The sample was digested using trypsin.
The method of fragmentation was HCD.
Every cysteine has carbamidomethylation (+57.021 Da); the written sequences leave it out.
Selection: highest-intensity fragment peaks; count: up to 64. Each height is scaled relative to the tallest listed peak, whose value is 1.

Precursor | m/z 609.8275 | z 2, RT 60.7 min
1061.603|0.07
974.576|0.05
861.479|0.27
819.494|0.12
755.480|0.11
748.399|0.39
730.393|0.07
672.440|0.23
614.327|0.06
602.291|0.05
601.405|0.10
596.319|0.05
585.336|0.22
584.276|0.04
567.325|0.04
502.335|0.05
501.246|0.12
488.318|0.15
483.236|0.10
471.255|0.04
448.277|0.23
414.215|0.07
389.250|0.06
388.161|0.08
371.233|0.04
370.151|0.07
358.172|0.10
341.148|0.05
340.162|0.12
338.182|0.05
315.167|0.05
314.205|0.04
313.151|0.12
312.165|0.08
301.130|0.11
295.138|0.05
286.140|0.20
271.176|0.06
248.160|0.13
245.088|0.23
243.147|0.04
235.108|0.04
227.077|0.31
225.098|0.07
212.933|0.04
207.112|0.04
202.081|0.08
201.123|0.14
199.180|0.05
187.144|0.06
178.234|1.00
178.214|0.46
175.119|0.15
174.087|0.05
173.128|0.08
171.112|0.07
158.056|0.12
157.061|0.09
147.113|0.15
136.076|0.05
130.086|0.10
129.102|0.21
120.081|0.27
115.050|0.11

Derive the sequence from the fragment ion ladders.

The neutral mass calculated from the precursor m/z 609.8275 and charge 2+ is 1217.640 Da.

Beginning at water plus a proton (19.018), read the y ions from the C-terminus:
y1 147.113: +128.095 = K
y2 248.160: +101.047 = T
y4 448.277: +200.117 = maybe L/I + S, or T + V; order not shown
y5 585.336: +137.059 = H
y6 748.399: +163.063 = Y
y7 861.479: +113.080 = L/I
y8 974.576: +113.097 = L/I
y9 1061.603: +87.027 = S
Taking the last y ion from MH+ leaves 157.04 = N with the terminal +43.01

The b ladder begins at 1.007 (a proton) and is read from the N-terminus:
b1 158.056: +157.049 = N with the terminal +43.01
b2 245.088: +87.032 = S
b3 358.172: +113.084 = L/I
b4 471.255: +113.083 = L/I

The steps fix (carb)-NSLLYH[200.117 Da]TK, where a mass stands for residues that they leave open. I and L are not distinguished.

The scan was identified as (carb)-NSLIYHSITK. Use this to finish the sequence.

Gap 200.117 -> SI (200.116)
The whole peptide comes to 1217.640 Da, against 1217.640 measured.

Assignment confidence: 90%
Peak annotations:
y6+ 748.399
b2-H2O+ 227.077
y7+ 861.479
y4+ 448.277
b2+ 245.088
y5+ 585.336
y1-H2O+ 129.102
y1+ 147.113
y2+ 248.160
b3-H2O+ 340.162
b1+ 158.056
IYHS internal 501.246
b3+ 358.172
y1-NH3+ 130.086
YHS internal 388.161
y6-H2O+ 730.393
IYH internal 414.215
y9+ 1061.603
YHS-H2O internal 370.151
b3-NH3+ 341.148
imm. Y 136.076
y8+ 974.576
HSI internal 338.182
b4+ 471.255
SLI internal 314.205
y5-H2O+ 567.325